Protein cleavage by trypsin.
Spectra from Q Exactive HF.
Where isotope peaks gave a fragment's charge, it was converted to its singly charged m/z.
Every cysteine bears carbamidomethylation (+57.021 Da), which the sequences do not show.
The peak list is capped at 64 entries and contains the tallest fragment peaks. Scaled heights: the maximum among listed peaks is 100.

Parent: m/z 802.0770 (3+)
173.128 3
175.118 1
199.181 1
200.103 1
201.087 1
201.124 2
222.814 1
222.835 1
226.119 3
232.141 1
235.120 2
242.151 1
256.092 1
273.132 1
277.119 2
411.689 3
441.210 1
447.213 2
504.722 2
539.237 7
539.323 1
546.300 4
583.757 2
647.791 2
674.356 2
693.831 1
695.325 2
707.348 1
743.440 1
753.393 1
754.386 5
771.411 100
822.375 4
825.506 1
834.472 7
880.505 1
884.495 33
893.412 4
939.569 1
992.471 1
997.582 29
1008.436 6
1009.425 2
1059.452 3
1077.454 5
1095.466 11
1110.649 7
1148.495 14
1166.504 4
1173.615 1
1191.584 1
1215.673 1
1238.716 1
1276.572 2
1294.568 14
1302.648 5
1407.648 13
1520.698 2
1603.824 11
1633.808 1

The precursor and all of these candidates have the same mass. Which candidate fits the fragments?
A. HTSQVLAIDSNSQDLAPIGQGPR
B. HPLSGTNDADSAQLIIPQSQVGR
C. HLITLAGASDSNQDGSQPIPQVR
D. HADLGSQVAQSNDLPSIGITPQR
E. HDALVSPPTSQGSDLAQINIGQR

The answer is B. How many b and y ions does each candidate match? 1 for A, 24 for B, 1 for C, 1 for D and 1 for E.

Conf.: 0.99
Assigned peaks: int. LS-CO 173.128, y1+ 175.118, int. AQ 200.103, int. LS 201.124, int. PQ 226.119, y2+ 232.141, b2+ 235.120, int. QL 242.151, b8++ 411.689, int. PQSQ 441.210, b9++ 447.213, b10++ 504.722, b11-H2O++ 539.237, y5+ 546.300, b12++ 583.757, b13++ 647.791, y6+ 674.356, b14-H2O++ 695.325, b7+ 707.348, y7-H2O+ 753.393, y7-NH3+ 754.386, y7+ 771.411, b8+ 822.375, y8+ 884.495, b9+ 893.412, y9+ 997.582, b10+ 1008.436, b11-H2O+ 1077.454, b11+ 1095.466, y10+ 1110.649, b12-H2O+ 1148.495, b12+ 1166.504, y11+ 1238.716, b13-H2O+ 1276.572, b13+ 1294.568, b14+ 1407.648, b16+ 1633.808